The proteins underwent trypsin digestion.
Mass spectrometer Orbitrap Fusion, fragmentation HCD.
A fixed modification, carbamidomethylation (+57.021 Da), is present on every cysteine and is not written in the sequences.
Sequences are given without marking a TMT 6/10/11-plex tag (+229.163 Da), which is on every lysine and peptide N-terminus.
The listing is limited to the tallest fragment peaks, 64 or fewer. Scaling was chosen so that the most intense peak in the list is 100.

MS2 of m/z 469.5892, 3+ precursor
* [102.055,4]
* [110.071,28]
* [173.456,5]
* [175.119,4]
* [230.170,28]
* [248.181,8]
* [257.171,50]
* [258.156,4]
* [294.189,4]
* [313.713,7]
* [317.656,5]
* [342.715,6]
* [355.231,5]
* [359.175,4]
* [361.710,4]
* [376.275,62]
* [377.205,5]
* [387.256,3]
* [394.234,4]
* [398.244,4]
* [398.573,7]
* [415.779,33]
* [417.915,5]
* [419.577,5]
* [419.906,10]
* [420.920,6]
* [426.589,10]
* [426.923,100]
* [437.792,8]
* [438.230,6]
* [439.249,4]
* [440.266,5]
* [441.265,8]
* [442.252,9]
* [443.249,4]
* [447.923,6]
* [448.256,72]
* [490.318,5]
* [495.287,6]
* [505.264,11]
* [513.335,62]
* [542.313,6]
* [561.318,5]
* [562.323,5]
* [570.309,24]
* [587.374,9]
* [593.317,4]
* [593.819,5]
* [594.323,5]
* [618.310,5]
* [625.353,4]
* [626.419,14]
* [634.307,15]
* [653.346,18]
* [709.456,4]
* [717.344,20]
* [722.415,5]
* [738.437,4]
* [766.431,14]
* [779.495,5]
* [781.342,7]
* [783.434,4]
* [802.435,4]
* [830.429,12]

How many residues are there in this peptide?
Number of residues: 7.

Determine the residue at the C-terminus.
Residue: lysine (K).

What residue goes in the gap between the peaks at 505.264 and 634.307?
The peaks are 129.043 apart, matching glutamate (E) with residue mass 129.043.

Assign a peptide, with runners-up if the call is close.
1. M(ox)QEM(ox)LHK: 99%

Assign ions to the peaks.
ion	m/z
imm(E)	102.055
imm(H)	110.071
cleaved tag	230.170
y2 2+	257.171
y3 2+	313.713
y1	376.275
b1	377.205
b2-CH4SO	441.265
parent-CH4SO 3+	448.256
b2	505.264
y2	513.335
b3-CH4SO	570.309
y3	626.419
b3	634.307
y4-CH4SO	709.456
b4-CH4SO	717.344
b4	781.342
b5-CH4SO	830.429